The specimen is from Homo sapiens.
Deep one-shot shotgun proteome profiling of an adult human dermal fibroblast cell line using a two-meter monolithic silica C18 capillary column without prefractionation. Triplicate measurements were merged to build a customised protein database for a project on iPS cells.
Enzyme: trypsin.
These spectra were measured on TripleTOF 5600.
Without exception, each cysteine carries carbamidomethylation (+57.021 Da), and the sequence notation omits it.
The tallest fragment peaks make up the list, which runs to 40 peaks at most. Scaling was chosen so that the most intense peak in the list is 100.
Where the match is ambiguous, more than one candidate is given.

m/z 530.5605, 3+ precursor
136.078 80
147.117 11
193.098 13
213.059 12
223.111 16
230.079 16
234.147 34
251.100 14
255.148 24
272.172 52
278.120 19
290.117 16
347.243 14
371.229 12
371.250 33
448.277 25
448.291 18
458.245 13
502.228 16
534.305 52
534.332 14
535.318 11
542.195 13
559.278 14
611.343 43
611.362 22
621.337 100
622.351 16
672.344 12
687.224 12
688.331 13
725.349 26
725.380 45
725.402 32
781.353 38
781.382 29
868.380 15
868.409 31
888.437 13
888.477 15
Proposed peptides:
- DNGNGTYSCSYVPR | 90%
Chemical formula: C65H96N20O25S
Cleavages seen: 6 of 13
From protein: Filamin-A (FLNA, P21333)
Location: 725-738
Protein's organism: Homo sapiens
Residues the ladder does not order: D1-N2, G3-Y7, Y11-V12, P13-R14
Marked peaks:
136.078 80 immonium Y
147.117 11 unknown
193.098 13 unknown
213.059 12 unknown
223.111 16 unknown
230.079 16 b2
234.147 34 unknown
251.100 14 unknown
255.148 24 y2-17
272.172 52 y2
278.120 19 unknown
290.117 16 unknown
347.243 14 unknown
371.229 12 unknown
371.250 33 unknown
448.277 25 unknown
448.291 18 unknown
458.245 13 unknown
502.228 16 unknown
534.305 52 y4
534.332 14 unknown
535.318 11 unknown
542.195 13 b6-17
559.278 14 unknown
611.343 43 unknown
611.362 22 unknown
621.337 100 y5
622.351 16 unknown
672.344 12 unknown
687.224 12 unknown
688.331 13 unknown
725.349 26 unknown
725.380 45 unknown
725.402 32 unknown
781.353 38 y6
781.382 29 unknown
868.380 15 unknown
868.409 31 y7
888.437 13 unknown
888.477 15 unknown